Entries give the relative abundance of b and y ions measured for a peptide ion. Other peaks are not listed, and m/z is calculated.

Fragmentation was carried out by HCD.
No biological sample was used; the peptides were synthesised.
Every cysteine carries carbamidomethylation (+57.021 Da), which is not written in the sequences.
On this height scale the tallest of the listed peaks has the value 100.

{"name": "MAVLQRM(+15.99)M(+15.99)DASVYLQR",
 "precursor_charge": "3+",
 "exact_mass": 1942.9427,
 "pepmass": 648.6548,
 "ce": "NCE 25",
 "mz": [951.4894, 906.9584, 871.4398, 836.4625, 821.9056, 765.3636, 701.3343, 699.3970, 683.3198, 678.3933, 633.7856, 623.2838, 590.2696, 579.3250, 554.7510, 549.7661, 497.2375, 423.7198, 416.2616, 415.2374, 339.7003, 302.1533, 290.1661, 203.0849, 175.1190],
 "intensity": [5, 46, 78, 9, 100, 67, 28, 2, 2, 14, 10, 4, 12, 28, 13, 1, 1, 2, 7, 6, 1, 34, 1, 49, 2],
 "ann": ["y8", "y15++", "y14++", "y7", "y13++", "y12++", "y11++", "b6", "b12++", "y5", "b11++", "y10++", "b10++", "y4", "b9++", "y9++", "b8++", "b7++", "y3", "b4", "y5++", "b3", "y4++", "b2", "y1"]}

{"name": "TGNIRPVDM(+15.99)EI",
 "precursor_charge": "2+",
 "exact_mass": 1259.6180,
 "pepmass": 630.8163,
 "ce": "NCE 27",
 "mz": [1159.5776, 1129.5306, 1102.5562, 1000.4880, 988.5132, 875.4291, 853.4526, 738.4257, 719.3280, 565.2690, 551.7817, 542.3045, 523.2068, 500.7477, 427.2299, 408.1799, 386.2034, 273.1194, 261.1445, 159.0764, 132.1019],
 "intensity": [5, 44, 9, 63, 12, 41, 54, 71, 50, 83, 10, 100, 16, 75, 16, 42, 12, 42, 9, 21, 19],
 "ann": ["y10", "b10", "y9", "b9", "y8", "y7", "b8", "b7", "y6", "b10++", "y9++", "b5", "y4", "b9++", "b8++", "y3", "b4", "b3", "y2", "b2", "y1"]}

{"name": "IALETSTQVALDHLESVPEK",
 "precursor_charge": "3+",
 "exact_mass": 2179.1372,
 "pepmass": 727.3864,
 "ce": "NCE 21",
 "mz": [1034.0338, 998.5153, 941.9733, 904.4755, 877.4520, 826.9282, 783.4121, 732.8883, 716.3825, 690.3619, 619.3248, 528.3028, 527.2642, 427.2551, 373.2082, 298.2125, 185.1284, 147.1128],
 "intensity": [36, 93, 81, 6, 100, 39, 20, 14, 10, 7, 8, 4, 5, 26, 15, 26, 72, 9],
 "ann": ["y19++", "y18++", "y17++", "b17++", "y16++", "y15++", "y14++", "y13++", "b7", "b13++", "y11++", "b5", "y9++", "b4", "y3", "b3", "b2", "y1"]}

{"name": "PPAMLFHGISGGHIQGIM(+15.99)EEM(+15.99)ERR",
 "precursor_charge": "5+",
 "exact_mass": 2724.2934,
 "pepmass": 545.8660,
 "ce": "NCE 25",
 "mz": [881.4040, 739.3494, 712.3370, 708.3663, 690.3265, 663.9940, 657.3429, 655.7950, 651.8242, 644.6403, 625.6331, 607.2980, 591.7657, 587.9384, 583.2948, 558.9277, 534.2733, 526.2733, 515.2661, 510.2745, 506.7130, 482.7573, 475.2271, 472.5799, 434.8853, 426.2153, 397.7045, 368.6740, 304.1527, 266.1499, 203.1042, 195.1128, 175.1190, 166.1137],
 "intensity": [7, 10, 12, 5, 22, 10, 43, 57, 59, 100, 17, 5, 47, 52, 21, 4, 13, 8, 30, 15, 3, 8, 34, 14, 43, 36, 56, 15, 4, 3, 4, 3, 7, 39],
 "ann": ["y15++", "y19+++", "y11++", "b14++", "y18+++", "b19+++", "b6", "y10++", "b13++", "y17+++", "y16+++", "y4", "y9++", "y15+++", "b12++", "y14+++", "b16+++", "b10++", "b15+++", "b5", "y7++", "b9++", "y11+++", "b14+++", "b13+++", "b8++", "b7++", "y5++", "y4++", "b3", "y4+++", "b2", "y1", "y2++"]}